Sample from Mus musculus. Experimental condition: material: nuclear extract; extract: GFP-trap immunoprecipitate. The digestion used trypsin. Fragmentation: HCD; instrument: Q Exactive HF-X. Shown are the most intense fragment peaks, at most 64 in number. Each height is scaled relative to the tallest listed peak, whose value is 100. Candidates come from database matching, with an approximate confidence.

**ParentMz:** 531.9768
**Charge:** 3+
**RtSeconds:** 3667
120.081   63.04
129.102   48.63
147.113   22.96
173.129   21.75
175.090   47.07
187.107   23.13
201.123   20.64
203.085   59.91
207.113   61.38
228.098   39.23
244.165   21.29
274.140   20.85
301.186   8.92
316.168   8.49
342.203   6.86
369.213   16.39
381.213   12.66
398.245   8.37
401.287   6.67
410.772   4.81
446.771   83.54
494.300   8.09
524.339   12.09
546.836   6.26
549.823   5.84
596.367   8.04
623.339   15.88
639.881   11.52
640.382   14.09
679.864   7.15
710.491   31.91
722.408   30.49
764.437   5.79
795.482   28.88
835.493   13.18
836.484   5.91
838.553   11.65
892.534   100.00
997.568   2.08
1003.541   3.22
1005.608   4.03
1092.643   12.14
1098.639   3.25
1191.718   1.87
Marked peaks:
892.534	y8
446.771	y8²⁺
203.085	b2
129.102	y1-H2O
175.090	a2
795.482	y7
187.107	y2-NH3
147.113	y1
173.129	internal IS-CO
274.140	internal SVS
201.123	internal IS
640.382	y12²⁺ 13C
1092.643	y10
639.881	y12²⁺
301.186	y3
316.168	b3
398.245	y7²⁺
596.367	y11²⁺
1191.718	y11
Best hit: MAISVSLPPLRQPGK - confident
Modified residues: none
Calculated monoisotopic mass: 1592.9072 Da
Error: +0.8 ppm
Share of listed intensity explained: 58%
Bonds covered: 8 of 14
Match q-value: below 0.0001
Protein: A-kinase anchoring protein 17A (Akap17a, A0AAA9WW07)
Taxon: Mus musculus
Observed mass: 1592.909 Da